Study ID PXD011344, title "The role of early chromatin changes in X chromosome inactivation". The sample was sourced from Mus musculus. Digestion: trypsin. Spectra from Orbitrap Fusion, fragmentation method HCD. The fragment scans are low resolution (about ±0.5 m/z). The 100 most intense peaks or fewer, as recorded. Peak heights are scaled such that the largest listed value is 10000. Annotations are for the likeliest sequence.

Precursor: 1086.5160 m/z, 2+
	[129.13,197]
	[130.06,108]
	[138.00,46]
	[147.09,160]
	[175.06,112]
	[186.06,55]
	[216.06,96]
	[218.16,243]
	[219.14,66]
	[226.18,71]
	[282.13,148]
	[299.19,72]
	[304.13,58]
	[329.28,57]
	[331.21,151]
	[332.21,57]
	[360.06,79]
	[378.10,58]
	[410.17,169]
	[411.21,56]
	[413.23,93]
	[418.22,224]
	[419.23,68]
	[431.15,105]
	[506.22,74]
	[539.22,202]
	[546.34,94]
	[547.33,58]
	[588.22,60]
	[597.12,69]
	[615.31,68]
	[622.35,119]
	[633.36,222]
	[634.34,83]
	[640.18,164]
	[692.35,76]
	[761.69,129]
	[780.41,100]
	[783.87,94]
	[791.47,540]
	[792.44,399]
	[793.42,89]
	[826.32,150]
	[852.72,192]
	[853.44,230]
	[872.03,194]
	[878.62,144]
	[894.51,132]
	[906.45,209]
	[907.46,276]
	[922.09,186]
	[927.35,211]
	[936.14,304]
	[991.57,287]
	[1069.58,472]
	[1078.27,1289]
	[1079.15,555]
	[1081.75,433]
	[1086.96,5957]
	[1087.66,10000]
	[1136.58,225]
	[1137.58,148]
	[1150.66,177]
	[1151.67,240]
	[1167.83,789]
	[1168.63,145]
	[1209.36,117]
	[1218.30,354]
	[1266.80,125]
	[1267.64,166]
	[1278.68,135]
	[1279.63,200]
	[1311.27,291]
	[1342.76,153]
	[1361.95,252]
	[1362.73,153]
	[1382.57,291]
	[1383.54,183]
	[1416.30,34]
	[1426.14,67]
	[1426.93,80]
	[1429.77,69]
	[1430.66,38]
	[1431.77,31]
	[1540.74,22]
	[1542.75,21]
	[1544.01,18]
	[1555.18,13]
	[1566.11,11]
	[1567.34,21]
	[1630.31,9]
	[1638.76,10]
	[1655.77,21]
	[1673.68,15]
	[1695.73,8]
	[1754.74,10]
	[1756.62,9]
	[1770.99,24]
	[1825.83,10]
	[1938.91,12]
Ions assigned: 791.47 y8, 218.16 y2, 418.22 y4, 633.36 y6, 906.45 y9, 129.13 y1-H2O, 1150.66 y11, 640.18 y12 2+, 331.21 y3, 1278.68 y12, 894.51 b9, 175.06 b2, 431.15 b5, 546.34 y5, 413.23 b5-H2O, 634.34 y6 13C, 360.06 b4, 419.23 y4 13C, 1540.74 y14, 1754.74 b17
Candidate: SSQGASNFDKLMDGTSQSLAK, 0.99
Modified residues: none | Chemical formula: C89H146N26O35S | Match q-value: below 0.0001 | Neutral mass: 2171.017 Da